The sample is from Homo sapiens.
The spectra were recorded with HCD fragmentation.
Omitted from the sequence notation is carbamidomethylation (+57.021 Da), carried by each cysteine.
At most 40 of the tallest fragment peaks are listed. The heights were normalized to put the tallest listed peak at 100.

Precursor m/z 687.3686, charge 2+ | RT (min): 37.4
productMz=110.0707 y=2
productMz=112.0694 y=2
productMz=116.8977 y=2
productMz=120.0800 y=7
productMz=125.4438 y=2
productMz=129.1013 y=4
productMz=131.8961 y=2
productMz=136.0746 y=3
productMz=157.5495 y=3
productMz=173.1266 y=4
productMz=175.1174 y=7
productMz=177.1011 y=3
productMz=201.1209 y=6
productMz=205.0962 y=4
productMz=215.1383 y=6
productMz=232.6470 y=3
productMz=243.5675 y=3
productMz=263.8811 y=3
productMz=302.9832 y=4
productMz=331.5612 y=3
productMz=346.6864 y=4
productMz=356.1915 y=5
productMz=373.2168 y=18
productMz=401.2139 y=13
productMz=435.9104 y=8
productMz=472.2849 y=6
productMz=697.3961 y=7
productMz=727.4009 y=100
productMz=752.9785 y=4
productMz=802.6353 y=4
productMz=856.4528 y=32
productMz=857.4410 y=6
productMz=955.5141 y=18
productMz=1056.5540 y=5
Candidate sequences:
#1 FGLTVEPSAVPTR (confident)
Modifications: none | Formula: C62H100N16O19 | Calculated mass: 1372.7351 Da | Error: -9.0 ppm | Matched intensity: 77% | From protein: Heat shock transcription factor, Y-linked (HSFY1, Q96LI6) | Protein positions: 336-348
Assigned peaks: y(7)+ at 727.4009, y(8)+ at 856.4528, y(9)+ at 955.5141, y(3)+ at 373.2168, b(4)-H2O+ at 401.2139, y(1)+ at 175.1174, immonium F at 120.0800, y(4)+ at 472.2849, LT internal at 215.1383, TV internal at 201.1209, y(10)+ at 1056.5540, y(3)-NH3+ at 356.1915, b(2)+ at 205.0962, TV-CO internal at 173.1266, a(2)+ at 177.1011